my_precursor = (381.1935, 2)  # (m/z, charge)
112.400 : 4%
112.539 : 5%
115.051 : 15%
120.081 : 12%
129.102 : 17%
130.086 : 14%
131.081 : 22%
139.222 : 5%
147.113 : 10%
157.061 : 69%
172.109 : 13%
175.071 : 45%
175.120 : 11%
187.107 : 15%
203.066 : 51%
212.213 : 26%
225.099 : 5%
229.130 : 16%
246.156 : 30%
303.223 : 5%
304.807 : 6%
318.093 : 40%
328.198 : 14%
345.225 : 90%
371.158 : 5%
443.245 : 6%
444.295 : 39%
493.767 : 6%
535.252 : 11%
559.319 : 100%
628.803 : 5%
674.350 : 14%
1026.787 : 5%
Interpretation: SDDVVGR(me)
Confidence in the match: 0.80
Runners-up: something else (0.20)
Neutral mass: 760.372 Da
Fragment assignments: y2 at 246.16; y3 at 345.23; y4 at 444.30; y5 at 559.32; y6 at 674.35; b2 at 203.07; b3 at 318.09; y1-17 at 172.11; y2-17 at 229.13; y3-17 at 328.20; a2 at 175.07

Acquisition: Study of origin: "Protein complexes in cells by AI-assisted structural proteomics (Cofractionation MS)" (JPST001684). Species of origin: Bacillus subtilis subsp. subtilis str. 168. Sample details: strain: 168. The peptides result from digestion with trypsin. For these measurements the instrument was Q Exactive.